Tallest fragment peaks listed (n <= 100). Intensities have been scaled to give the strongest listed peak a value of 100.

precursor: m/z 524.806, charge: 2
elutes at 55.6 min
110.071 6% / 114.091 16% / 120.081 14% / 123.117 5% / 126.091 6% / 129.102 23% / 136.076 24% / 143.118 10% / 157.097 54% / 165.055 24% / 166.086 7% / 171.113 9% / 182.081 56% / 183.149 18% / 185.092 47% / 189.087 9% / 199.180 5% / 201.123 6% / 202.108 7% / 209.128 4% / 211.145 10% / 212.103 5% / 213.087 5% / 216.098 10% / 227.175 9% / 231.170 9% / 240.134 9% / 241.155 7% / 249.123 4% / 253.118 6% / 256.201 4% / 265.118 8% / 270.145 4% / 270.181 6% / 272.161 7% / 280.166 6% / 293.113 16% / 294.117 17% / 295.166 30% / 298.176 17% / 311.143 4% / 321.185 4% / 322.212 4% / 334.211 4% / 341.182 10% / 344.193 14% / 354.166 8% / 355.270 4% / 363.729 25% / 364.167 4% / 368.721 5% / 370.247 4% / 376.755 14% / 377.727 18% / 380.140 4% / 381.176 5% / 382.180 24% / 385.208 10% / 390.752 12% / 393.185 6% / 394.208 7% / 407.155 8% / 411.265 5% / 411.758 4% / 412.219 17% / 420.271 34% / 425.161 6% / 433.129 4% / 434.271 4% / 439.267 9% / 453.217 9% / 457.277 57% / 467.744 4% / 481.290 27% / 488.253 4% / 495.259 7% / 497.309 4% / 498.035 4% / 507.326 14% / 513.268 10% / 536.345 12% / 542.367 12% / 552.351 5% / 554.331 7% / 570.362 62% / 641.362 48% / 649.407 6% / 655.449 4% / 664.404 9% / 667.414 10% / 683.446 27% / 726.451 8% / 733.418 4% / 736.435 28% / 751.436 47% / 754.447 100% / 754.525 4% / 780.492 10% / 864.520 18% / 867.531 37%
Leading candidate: SPISQKIIY (very strong)
PTMs: none
Formula: C49H81N11O14
Monoisotopic mass: 1047.5964 Da
Intensity explained: 56%
Cleavages seen: 8 of 8
Protein: Complement factor H (CFH, P08603)
Organism: Homo sapiens
Measured neutral mass: 1047.597 Da
Residues the ladder does not order: none
Peak annotations: y1 182.081, y2 295.166, y4 536.345, y5 664.404, y6 751.436, y7 864.520, y8 2+ 481.290, b2 185.092, b3 298.176, b4 385.208, b5 513.268, b6 641.362, b6 2+ 321.185, b7 754.447, b7 2+ 377.727, b8 867.531, b8 2+ 434.271, y6-H2O 733.418, b3-H2O 280.166, b5-H2O 495.259, b7-H2O 736.435, b7-H2O 2+ 368.721, a2 157.097, a3 270.181, a7 726.451, int PI-CO 183.149, int II-CO 199.180, int IS 201.123, int PI 211.145, int SQ 216.098, int II 227.175, int SQK 344.193, int KII 355.270, int QKI 370.247, int ISQK 457.277, int PISQK 554.331, int PISQKI 667.414, Imm-Y 136.076

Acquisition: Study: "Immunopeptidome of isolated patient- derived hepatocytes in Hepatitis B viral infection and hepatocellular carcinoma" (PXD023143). Organism: Homo sapiens. Sample details: extract: HLA-I bound peptides (immunoprecipitation). The peptides were not produced by a protease digestion step. How were the spectra acquired? On Orbitrap Fusion Lumos, using HCD.